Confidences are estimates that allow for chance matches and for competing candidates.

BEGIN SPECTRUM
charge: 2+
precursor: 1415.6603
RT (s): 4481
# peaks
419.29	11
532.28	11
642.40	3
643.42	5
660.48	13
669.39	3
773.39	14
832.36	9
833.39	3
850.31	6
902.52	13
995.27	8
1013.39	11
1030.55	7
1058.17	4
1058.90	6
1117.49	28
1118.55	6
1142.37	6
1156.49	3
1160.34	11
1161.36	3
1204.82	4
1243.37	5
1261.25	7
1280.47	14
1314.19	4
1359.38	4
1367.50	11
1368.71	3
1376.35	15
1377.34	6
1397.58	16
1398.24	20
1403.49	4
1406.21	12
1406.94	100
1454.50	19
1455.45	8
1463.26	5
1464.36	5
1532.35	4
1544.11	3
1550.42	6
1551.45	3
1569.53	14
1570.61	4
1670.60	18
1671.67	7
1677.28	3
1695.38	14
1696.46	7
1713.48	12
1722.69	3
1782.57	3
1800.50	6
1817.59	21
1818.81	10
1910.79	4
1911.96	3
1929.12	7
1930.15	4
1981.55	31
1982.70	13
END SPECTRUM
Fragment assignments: 419.29: y4 | 532.28: y5 +I | 660.48: y6 +Q | 773.39: y7 +L | 902.52: y8 +E | 1030.55: y9 +Q | 1117.49: y10 +S | 1280.47: y11 +Y | 1367.50: y12 +S | 1454.50: y13 +S | 1569.53: y14 +D | 1670.60: y15 +T | 1817.59: y16 +F | 850.31: b8 | 1160.34: b10 +YF | 1261.25: b11 +T | 1376.35: b12 +D | 1550.42: b14 +SS | 1713.48: b15 +Y | 1800.50: b16 +S | 832.36: b8-H2O | 995.27: b9-H2O | 1142.37: b10-H2O | 1243.37: b11-H2O | 1359.38: b12-NH3 | 1532.35: b14-H2O | 1695.38: b15-H2O | 1782.57: b16-H2O | 1910.79: b17-H2O | 1013.39: b9 or y9-NH3 | 1406.94: precursor-H2O^2 | 1118.55: y10+i | 1161.36: b10+i | 1377.34: b12+i | 1455.45: y13+i | 1570.61: y14+i | 1671.67: y15+i | 1911.96: b17-H2O+i
Candidates: {"GSQEALTYYFTDSSYSQELQINTGK": 0.99}
Calculated monoisotopic mass: 2829.2981 Da
Precursor error: +2.8 ppm
Share of listed intensity explained: 72%
Bond coverage: 14 of 24
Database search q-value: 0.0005
Precursor neutral mass: 2829.306 Da

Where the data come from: Conditions of this sample: medium: YCFA medium. Protein digestion was performed with trypsin. The peptide ions were fragmented by CID. Fragment tolerance: 0.5 m/z.